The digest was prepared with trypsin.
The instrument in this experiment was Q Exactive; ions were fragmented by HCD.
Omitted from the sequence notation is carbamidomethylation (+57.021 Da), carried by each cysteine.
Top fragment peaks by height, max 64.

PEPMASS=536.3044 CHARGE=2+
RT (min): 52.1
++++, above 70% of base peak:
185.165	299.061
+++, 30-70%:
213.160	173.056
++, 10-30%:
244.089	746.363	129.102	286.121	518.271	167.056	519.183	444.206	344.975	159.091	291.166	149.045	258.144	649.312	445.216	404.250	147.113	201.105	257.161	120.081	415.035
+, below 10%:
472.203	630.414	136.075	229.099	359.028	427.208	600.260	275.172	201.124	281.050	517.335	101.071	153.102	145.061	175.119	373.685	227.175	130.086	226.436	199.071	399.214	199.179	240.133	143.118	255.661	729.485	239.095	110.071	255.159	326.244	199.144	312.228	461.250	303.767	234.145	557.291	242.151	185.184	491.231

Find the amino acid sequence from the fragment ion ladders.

Precursor (2+) at m/z 536.3044: neutral mass 1070.594 Da.

The y ions, taken from the C-terminus, build up from water plus a proton (19.018):
y1 147.113: +128.095 = K
y2 275.172: +128.059 = Q
y3 461.250: +186.078 = W
y4 518.271: +57.021 = G
y5 649.312: +131.041 = M
y6 746.363: +97.051 = P
From the last y ion up to MH+: 325.24 = an unread stretch

b series (read from the N-terminus; start 1.007, a proton):
b2 213.160: +212.153 = tentatively L/I + V, order unknown
b3 326.244: +113.084 = L/I

Combined: [gap 212.153]LPMGWQK. These steps give only the mass of each gap. L is written for L/I.

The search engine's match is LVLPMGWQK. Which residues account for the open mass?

212.153 Da is LV, whose residues add up to 212.152.
Total: 1070.595 Da calculated, 1070.594 Da from the precursor.

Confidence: firm
Peak assignments: y1 147.113; y2 275.172; y3 461.250; y4 518.271; y5 649.312; y6 746.363; y6++ 373.685; b2 213.160; b3 326.244; y1-H2O 129.102; y1-NH3 130.086; y2-H2O 257.161; y2-NH3 258.144; a2 185.165; int PMG 286.121; int PMGW 472.203; int PMGWQ 600.260; imm. Q 101.071; imm. W 159.091